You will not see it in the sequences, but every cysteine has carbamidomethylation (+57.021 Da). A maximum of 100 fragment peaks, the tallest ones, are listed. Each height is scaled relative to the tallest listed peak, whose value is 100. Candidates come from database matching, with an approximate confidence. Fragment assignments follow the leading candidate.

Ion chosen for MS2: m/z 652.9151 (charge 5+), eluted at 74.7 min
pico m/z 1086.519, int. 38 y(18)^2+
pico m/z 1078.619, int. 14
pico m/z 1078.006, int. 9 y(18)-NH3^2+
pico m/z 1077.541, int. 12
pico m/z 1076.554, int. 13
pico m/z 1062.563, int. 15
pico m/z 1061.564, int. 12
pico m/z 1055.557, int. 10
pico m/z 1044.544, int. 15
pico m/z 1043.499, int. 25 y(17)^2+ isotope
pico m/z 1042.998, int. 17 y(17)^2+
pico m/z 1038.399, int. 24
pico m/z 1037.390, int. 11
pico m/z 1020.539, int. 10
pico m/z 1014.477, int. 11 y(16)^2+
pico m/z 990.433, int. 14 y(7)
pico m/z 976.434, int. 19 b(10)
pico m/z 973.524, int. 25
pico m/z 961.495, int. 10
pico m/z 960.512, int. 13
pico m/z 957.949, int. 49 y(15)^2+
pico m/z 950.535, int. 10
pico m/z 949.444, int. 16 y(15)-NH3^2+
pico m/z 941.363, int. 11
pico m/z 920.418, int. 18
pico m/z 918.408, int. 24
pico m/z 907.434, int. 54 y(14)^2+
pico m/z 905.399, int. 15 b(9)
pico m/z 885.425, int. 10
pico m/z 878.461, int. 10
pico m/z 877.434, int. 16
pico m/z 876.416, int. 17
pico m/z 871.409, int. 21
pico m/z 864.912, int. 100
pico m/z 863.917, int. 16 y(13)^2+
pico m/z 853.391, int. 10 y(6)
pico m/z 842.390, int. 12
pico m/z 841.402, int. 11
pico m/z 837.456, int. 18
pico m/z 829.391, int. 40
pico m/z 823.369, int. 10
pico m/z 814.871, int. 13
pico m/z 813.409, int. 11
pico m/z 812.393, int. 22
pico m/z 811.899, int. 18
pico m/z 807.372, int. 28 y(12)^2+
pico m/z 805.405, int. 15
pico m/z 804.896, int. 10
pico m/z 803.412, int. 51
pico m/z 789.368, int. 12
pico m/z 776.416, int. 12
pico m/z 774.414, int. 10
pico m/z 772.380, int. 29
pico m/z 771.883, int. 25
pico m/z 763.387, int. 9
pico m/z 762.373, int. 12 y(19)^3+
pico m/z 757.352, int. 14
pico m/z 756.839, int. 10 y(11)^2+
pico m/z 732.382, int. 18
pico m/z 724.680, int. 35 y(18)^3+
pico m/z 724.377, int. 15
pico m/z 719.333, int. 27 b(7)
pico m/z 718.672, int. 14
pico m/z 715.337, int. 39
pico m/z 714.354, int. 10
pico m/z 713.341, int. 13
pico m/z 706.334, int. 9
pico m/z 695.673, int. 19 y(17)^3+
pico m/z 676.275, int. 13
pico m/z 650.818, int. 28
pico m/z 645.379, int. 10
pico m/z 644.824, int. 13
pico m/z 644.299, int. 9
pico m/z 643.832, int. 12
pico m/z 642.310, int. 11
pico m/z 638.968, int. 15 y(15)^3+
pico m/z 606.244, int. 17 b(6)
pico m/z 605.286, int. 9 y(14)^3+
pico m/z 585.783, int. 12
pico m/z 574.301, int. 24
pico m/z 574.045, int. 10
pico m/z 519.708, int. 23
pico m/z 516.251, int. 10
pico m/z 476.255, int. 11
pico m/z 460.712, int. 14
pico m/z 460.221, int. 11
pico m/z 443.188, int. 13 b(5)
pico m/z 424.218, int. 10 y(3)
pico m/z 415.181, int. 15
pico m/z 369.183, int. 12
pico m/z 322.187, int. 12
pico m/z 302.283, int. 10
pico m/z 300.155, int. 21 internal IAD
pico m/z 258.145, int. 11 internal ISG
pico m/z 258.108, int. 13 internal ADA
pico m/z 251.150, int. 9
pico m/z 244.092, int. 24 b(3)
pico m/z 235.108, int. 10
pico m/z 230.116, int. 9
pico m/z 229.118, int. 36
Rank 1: GADQAYIADAISGLTSLTHTHFHEYHNYK
Match probability: 0.99
Elemental formula: C146H210N40O46
Theoretical neutral mass: 3259.5323 Da
Precursor error: +2.1 ppm
Explained intensity: 32%
Bonds covered: 17 of 28
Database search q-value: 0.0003
Source protein: Beta-1,6-glucan active enzyme, family GH16 (Esi_0100_0034, D8LC98)
Neutral mass: 3259.539 Da

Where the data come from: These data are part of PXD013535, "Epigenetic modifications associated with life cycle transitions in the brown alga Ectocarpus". Species sampled: Ectocarpus siliculosus. Sample conditions: strain: Ec32; material: histones from isolated nuclei; extract: acid-extracted histones, SDS-PAGE gel band, protease digest. The protease used was trypsin. The measurements used Q Exactive HF-X as the mass spectrometer and HCD for fragmentation.